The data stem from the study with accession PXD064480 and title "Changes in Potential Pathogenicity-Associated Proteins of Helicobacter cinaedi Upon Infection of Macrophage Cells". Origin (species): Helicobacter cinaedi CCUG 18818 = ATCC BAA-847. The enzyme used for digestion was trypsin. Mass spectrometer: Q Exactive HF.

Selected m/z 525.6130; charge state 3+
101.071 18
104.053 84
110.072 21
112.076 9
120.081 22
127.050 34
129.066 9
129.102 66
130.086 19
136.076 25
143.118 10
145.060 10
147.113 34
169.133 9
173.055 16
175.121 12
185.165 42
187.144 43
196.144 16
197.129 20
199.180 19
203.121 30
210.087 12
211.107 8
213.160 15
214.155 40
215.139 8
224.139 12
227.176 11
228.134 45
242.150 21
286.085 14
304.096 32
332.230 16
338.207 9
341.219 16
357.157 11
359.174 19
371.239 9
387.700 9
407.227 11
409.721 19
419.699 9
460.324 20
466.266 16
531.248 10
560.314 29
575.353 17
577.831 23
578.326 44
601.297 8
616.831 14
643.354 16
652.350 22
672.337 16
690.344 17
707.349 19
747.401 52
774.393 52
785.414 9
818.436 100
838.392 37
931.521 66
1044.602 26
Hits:
- GDMVQIIAGDDKGKK (prob. 0.99)
Modifications: none | Chemical formula: C66H115N19O23S | Calculated mass: 1573.8134 Da | Error: +2.4 ppm | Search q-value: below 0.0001 | Source protein: Large ribosomal subunit protein uL24 (rplX, A0AAI8QGK7) | Residues: 9-23 | Taxon: Helicobacter cinaedi
Peak assignments:
  147.113 y1
  332.230 y3
  460.324 y4
  575.353 y5
  747.401 y7
  818.436 y8
  409.721 y8++
  931.521 y9
  466.266 y9++
  1044.602 y10
  173.055 b2
  304.096 b3
  129.102 y1-H2O
  130.086 y1-NH3
  577.831 y11-H2O++
  578.326 y11-NH3++
  286.085 b3-H2O
  145.060 a2
  242.150 internal IAG
  341.219 internal VQI
  359.174 internal MVQ
  101.071 imm. Q
  104.053 imm. M